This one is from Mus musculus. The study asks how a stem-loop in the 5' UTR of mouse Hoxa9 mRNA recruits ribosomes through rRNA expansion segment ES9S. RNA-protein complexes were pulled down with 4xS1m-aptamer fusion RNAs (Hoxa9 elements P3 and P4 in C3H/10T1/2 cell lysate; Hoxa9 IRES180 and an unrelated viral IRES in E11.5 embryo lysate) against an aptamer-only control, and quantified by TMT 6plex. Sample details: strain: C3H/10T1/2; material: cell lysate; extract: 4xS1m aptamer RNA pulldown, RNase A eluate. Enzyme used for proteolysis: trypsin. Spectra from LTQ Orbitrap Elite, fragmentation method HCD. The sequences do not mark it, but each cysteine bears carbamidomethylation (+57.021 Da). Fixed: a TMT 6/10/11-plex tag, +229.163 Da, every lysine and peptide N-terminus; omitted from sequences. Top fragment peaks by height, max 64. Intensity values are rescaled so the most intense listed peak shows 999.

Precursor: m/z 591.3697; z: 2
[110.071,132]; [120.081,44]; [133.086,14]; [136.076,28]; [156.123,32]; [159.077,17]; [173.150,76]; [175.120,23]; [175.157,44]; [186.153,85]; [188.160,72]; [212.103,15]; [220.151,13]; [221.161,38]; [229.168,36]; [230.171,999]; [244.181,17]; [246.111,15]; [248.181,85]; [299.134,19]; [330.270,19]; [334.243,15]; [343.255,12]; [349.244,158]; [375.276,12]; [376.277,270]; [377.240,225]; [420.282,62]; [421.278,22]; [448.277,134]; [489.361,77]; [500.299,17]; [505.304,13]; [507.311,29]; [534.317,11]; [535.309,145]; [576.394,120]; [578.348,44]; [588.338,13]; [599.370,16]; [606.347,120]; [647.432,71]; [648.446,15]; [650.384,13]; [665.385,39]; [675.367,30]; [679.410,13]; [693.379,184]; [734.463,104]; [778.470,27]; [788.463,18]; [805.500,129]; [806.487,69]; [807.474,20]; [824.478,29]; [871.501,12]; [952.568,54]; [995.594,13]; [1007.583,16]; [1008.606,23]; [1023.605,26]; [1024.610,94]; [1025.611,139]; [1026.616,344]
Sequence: FASASIK
Posterior probability: 99%
Chemical formula: C49[13C]8H94N10[15N]2O14; Precursor error: +2.3 ppm; Share of listed intensity explained: 63%; Bond coverage: 6 of 6; Measured neutral mass: 1180.725 Da
Matched peaks:
m/z 120.081: immonium F
m/z 159.077: int. AS
m/z 230.171: intact tag
m/z 246.111: int. SAS
m/z 349.244: a1
m/z 376.277: y1
m/z 377.240: b1
m/z 420.282: a2
m/z 448.277: b2
m/z 489.361: y2
m/z 507.311: a3
m/z 535.309: b3
m/z 576.394: y3
m/z 578.348: a4
m/z 588.338: b4-H2O
m/z 606.347: b4
m/z 647.432: y4
m/z 665.385: a5
m/z 675.367: b5-H2O
m/z 693.379: b5
m/z 734.463: y5
m/z 805.500: y6